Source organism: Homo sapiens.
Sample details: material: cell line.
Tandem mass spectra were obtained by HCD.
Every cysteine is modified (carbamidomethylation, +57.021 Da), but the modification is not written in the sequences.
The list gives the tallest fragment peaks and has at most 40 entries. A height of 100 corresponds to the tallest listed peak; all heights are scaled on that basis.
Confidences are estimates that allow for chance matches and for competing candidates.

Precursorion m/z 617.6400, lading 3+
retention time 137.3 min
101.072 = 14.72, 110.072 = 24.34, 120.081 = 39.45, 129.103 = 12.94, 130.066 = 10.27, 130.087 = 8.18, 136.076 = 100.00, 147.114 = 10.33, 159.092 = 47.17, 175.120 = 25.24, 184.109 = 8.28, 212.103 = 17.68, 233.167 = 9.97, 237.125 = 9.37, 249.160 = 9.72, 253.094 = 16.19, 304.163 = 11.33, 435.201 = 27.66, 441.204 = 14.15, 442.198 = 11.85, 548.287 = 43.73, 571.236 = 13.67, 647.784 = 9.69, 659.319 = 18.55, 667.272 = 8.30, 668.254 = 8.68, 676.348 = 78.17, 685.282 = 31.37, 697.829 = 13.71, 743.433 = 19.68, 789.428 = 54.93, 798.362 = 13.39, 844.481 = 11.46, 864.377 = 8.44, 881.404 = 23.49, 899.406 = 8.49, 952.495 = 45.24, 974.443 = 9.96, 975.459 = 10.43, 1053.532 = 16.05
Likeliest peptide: PNTEENLTYLQLMER
Assignment confidence: high, 99%
Modifications: none; Molecular formula: C79H127N21O28S; Mass error: +5.5 ppm; Share of listed intensity explained: 66%
Labelled peaks:
101.072 → imm Q
136.076 → imm Y
175.120 → y(1)
184.109 → a(2)
212.103 → b(2)
304.163 → y(2)
435.201 → y(3)
442.198 → b(4)
548.287 → y(4)
571.236 → b(5)
659.319 → y(5)-NH3
667.272 → b(6)-H2O
668.254 → b(6)-NH3
676.348 → y(5)
685.282 → b(6)
789.428 → y(6)
798.362 → b(7)
881.404 → b(8)-H2O
899.406 → b(8)
952.495 → y(7)
1053.532 → y(8)